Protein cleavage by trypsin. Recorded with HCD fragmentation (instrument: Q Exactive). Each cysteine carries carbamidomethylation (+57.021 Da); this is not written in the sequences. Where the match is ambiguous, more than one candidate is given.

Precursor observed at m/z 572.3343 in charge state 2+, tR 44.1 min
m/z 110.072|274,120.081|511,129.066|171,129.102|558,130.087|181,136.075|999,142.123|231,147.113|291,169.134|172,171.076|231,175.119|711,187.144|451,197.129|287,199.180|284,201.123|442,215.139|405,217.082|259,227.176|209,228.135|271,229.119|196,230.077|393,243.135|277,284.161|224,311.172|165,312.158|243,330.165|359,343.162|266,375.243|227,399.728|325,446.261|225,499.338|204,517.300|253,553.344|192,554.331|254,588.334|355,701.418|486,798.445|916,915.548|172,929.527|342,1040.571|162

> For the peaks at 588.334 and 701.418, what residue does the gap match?
The gap equals 113.084 and corresponds to leucine or isoleucine (L/I), which has a residue mass of 113.084.

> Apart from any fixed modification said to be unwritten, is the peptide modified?
Yes, this peptide has deamidation on Q10.

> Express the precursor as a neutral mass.
The value is 1142.654 Da, the product of (m/z − 1.00728) and 2.

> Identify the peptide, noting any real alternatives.
LTDILAAGLQ(+0.98)K [probable, 95%]

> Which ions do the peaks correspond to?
{"y1-H2O": 129.102, "y1-NH3": 130.087, "y1": 147.113, "a2": 187.144, "b2-H2O": 197.129, "b2": 215.139, "b3-H2O": 312.158, "b3": 330.165, "y4": 446.261, "y5": 517.300, "y6": 588.334, "y7": 701.418, "y9": 929.527}

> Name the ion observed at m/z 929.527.
m/z 929.527 is assigned as y9, that is, the last 9 residues (DILAAGLQK), charge 1+.